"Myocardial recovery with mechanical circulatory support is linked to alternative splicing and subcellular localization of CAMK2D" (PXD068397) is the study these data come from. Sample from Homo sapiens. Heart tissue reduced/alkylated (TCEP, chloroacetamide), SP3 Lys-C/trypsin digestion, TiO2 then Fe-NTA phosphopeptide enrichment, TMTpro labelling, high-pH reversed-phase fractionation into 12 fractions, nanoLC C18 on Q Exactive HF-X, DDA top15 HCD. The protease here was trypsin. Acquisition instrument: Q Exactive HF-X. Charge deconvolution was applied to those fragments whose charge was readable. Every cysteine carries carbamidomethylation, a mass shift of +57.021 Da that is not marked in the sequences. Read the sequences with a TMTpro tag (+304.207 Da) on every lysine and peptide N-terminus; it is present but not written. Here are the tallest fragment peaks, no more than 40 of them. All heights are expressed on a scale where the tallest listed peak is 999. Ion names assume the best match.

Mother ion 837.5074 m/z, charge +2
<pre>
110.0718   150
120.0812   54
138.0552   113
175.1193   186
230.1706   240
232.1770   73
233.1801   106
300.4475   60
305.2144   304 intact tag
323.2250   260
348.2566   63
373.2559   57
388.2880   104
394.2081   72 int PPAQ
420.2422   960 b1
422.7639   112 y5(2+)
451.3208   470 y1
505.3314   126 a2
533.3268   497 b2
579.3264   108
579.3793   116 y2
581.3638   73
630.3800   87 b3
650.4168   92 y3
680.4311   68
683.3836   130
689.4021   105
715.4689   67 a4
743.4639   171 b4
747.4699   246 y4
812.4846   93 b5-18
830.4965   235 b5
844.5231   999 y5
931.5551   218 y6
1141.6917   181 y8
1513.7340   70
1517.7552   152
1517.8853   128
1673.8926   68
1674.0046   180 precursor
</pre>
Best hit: DIPLSPPAQK 0.99
Mass error: -0.4 ppm; Explained intensity: 69%; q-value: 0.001; Protein match: Rho GTPase-activating protein 25 (ARHGAP25, P42331); Protein positions: 358-367; Residues whose order the peaks leave open: none